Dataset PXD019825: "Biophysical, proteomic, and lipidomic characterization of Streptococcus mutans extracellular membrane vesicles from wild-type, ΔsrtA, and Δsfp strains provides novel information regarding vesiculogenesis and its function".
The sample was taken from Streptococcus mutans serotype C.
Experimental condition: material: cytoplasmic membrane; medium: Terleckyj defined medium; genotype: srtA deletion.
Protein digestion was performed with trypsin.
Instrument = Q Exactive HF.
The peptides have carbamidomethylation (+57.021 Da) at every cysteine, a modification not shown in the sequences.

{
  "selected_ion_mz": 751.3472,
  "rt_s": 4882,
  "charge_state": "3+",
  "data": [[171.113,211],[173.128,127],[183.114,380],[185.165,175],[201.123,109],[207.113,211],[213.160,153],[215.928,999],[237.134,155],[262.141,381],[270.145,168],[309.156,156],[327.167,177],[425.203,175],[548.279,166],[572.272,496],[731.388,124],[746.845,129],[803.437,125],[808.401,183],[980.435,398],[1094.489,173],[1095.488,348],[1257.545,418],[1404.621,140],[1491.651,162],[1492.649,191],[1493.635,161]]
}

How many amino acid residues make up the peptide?
Length: 19 residues.

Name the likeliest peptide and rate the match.
LSSPTQFSFYNGDHVFYDK (confidence 99%)

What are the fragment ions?
173.128 a2, 183.114 b2-H2O, 201.123 b2, 237.134 internal HV, 262.141 y2, 270.145 b3-H2O, 327.167 y5-H2O++, 425.203 y3, 572.272 y4, 808.401 y6, 980.435 y8, 1094.489 y9, 1257.545 y10, 1404.621 y11, 1491.651 y12, 1492.649 y12 13C

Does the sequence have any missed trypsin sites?
There are none.

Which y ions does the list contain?
y2, y3, y4, y6, y8, y9, y10, y11 and y12.

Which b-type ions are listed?
b2.

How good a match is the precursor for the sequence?
Theoretical m/z 751.3480; mass error -1.1 ppm.